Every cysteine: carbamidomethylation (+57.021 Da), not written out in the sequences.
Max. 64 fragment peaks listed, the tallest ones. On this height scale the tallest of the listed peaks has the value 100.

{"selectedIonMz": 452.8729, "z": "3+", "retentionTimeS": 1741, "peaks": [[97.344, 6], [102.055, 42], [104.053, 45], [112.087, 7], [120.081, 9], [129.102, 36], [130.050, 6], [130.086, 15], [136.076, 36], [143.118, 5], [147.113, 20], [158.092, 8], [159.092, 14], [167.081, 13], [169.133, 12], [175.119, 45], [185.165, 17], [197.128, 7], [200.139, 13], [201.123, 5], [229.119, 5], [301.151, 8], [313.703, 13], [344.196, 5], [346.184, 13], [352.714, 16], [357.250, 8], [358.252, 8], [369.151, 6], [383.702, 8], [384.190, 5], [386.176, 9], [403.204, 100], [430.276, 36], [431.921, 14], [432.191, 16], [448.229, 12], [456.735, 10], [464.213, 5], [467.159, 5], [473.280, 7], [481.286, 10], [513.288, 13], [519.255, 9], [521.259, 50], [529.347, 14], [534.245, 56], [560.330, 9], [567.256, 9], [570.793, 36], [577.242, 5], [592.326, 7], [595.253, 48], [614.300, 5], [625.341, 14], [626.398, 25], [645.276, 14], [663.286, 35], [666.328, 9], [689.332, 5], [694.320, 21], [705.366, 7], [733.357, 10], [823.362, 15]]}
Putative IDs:
1. KGDMYVEMGGNR: 99%
Error: +0.5 ppm | Matched intensity: 51% | Backbone bonds with an ion: 8 of 11 | Protein match: Carbon monoxide dehydrogenase/acetyl-CoA synthase subunit alpha (P27988) | Protein's organism: Moorella thermoacetica | Order not fixed by the main ion series: K1-D3, G10-N11
Fragment annotation: 102.055: Imm-E; 104.053: Imm-M; 112.087: Imm-R-NH3; 136.076: Imm-Y; 158.092: y1-NH3; 175.119: y1; 201.123: internal VE-CO; 229.119: internal VE; 301.151: b3; 346.184: y3; 386.176: y4-NH3; 403.204: y4; 432.191: b4; 467.159: internal GDMY; 534.245: y5; 567.256: a5; 577.242: b5-H2O; 595.253: b5; 645.276: y6-H2O; 663.286: y6; 666.328: a6; 694.320: b6; 823.362: b7
Probably mixed in: YRQPSTPVGVVR [z=3] - 430.276: y4; 448.229: b3; 529.347: y5; 626.398: y6; 733.357: b6

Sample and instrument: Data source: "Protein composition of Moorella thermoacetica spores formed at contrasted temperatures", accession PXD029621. Sample organism: Moorella thermoacetica ATCC 39073. Conditions of this sample: strain: ATCC 39073; material: spores; treatment: sporulation at 55 °C; medium: meat liver agar; extract: total spore protein extract. Protease: trypsin. Acquired on Exactive Plus with HCD.